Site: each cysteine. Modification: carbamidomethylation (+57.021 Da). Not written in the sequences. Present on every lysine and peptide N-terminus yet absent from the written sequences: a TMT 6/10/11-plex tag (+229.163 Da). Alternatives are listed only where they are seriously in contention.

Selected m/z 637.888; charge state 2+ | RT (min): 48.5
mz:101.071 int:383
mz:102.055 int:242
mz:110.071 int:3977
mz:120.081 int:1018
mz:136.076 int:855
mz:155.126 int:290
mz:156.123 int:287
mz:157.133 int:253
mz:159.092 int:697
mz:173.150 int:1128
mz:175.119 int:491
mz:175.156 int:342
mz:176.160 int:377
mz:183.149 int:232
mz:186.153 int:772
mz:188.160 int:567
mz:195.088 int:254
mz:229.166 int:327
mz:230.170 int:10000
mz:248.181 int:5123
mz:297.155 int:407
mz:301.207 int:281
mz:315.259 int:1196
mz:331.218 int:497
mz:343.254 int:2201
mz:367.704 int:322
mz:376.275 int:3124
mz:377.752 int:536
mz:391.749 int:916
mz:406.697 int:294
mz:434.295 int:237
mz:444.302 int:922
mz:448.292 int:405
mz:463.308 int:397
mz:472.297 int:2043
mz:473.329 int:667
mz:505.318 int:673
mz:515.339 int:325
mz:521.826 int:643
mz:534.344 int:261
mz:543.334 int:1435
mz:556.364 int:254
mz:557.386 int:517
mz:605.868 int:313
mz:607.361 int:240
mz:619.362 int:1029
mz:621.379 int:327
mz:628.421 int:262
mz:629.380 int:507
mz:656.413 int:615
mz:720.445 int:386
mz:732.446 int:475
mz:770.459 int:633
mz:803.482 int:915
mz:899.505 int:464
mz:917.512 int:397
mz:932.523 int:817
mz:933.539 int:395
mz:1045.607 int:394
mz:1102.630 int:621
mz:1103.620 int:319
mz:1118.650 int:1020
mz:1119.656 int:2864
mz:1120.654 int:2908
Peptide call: LEALNEK (99%)
PTMs: only the fixed ones | Molecular formula: C51[13C]8H101N11[15N]2O17 | Theoretical neutral mass: 1273.7647 Da | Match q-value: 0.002 | Order taken from the database: none
Explained peaks:
cleaved tag 230.170
y1 376.275
b1 343.254
b2 472.297
b3 543.334
a1 315.259
y3 619.362
a2 444.302
y5 803.482
y6 932.523
y2 505.318
b5 770.459
b4 656.413
prec-NH3^2+ 629.380
y4 732.446
b6 899.505
a3 515.339
a4 628.421
immonium E 102.055

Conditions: The proteins were cleaved with trypsin. Fragmentation: HCD; instrument: Q Exactive.